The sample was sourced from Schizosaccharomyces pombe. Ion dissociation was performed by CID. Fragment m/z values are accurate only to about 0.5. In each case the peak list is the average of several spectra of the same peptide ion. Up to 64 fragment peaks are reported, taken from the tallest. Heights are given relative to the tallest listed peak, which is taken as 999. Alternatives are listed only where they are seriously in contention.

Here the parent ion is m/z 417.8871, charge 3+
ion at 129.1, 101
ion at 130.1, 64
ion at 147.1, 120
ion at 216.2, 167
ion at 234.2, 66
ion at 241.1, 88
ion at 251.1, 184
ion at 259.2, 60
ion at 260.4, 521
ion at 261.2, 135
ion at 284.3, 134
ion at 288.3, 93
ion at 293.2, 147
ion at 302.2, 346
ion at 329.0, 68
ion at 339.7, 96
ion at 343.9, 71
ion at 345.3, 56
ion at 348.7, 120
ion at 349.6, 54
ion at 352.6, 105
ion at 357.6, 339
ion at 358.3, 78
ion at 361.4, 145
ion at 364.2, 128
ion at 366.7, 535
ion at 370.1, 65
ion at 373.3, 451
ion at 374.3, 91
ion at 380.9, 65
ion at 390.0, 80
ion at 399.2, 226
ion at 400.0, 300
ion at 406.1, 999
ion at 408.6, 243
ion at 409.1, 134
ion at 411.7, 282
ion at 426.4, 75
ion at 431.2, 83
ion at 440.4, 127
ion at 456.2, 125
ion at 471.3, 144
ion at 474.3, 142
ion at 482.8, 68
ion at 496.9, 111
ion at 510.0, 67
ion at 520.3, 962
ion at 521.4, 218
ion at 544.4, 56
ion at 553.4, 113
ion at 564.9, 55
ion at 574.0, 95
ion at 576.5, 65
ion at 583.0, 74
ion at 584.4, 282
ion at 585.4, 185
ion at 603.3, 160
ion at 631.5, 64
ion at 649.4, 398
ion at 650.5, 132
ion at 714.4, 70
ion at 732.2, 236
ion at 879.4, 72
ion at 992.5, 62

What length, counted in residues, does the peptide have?
Length: 10 residues.

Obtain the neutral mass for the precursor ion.
With 1.00728 as the proton mass, (m/z − 1.00728) × 3 = 1250.639 Da.

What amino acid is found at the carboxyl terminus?
Lysine, symbol K.

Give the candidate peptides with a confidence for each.
* SKEEEEFILK | high

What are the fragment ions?
129.1: y1-H2O
147.1: y1
216.2: b2
260.4: y2
293.2: b5-H2O²⁺
302.2: b5²⁺
345.3: b3
357.6: b6-H2O²⁺
366.7: b6²⁺
373.3: y3
374.3: y3 iso1
380.9: y6-H2O²⁺
390.0: y6²⁺
431.2: b7-H2O²⁺
440.4: b7²⁺
456.2: b4-H2O
474.3: b4
496.9: b8²⁺
520.3: y4
521.4: y4 iso1
544.4: b9-H2O²⁺
553.4: b9²⁺
574.0: y9-H2O²⁺
583.0: y9²⁺
603.3: b5
631.5: y5-H2O
649.4: y5
650.5: y5 iso1
714.4: b6-H2O
732.2: b6
879.4: b7
992.5: b8

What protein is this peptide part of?
ATP synthase subunit K, mitochondrial (atp19, C6Y4A3), residues 53 to 62.

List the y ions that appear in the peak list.
y1, y2, y3, y4, y5, y6 and y9.

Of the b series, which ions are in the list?
b2, b3, b4, b5, b6, b7, b8 and b9.

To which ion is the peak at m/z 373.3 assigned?
That peak, m/z 373.3, is y3: the last 3 residues (ILK), charge 1+.